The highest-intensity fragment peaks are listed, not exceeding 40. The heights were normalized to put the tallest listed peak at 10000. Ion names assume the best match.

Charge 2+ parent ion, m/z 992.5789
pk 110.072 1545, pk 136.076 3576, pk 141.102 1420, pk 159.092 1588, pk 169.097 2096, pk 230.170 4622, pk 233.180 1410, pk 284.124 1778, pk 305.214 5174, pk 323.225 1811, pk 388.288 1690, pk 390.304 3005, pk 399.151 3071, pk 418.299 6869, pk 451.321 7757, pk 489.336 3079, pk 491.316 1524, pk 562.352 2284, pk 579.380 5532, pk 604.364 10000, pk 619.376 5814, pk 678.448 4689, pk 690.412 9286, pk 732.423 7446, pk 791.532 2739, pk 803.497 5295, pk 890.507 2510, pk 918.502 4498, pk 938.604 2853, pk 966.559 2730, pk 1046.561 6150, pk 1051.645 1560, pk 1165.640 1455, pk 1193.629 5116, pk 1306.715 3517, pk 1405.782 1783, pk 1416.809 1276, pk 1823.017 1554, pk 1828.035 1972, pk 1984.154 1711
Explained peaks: y1 +K(+304.21) = 451.321 | y2 +Q = 579.380 | y3 +V = 678.448 | y4 +L = 791.532 | y5 +F = 938.604 | b1 +(+304.21)-L = 418.299 | b2 +A = 489.336 | b3 +D = 604.364 | b4 +Q = 732.423 | b5 +W = 918.502 | b6 +Q = 1046.561 | b7 +F = 1193.629 | b8 +L = 1306.715 | b9 +V = 1405.782 | y2-NH3 = 562.352 | a1 = 390.304 | a5 = 890.507 | a7 = 1165.640 | precursor = 1984.154 | W immonium = 159.092 | tag ion = 305.214
Proposed sequence: (+304.21)-LADQWQFLVQK(+304.21)
Match confidence: 99%
PTMs: a TMTpro tag on the N-terminus and a TMTpro tag on K11 | Error: -0.3 ppm | Bond coverage: 10 of 10 | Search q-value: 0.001 | Protein: Spectrin alpha chain, non-erythrocytic 1 (SPTAN1, Q13813) | Position in protein: 1636-1646 | Species: Homo sapiens | Observed mass: 1983.143 Da | Cleavage: one end was not made by the enzyme

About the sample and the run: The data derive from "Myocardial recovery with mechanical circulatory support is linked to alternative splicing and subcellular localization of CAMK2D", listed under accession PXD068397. Sample species: Homo sapiens. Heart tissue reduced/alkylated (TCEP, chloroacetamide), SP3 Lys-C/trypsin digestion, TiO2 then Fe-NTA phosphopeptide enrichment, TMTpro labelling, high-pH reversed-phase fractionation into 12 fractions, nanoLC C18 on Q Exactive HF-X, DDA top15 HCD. Protein digestion was performed with trypsin. Data were collected on Q Exactive HF-X. Fragment peaks have been charge-reduced to 1+ wherever their charge could be determined.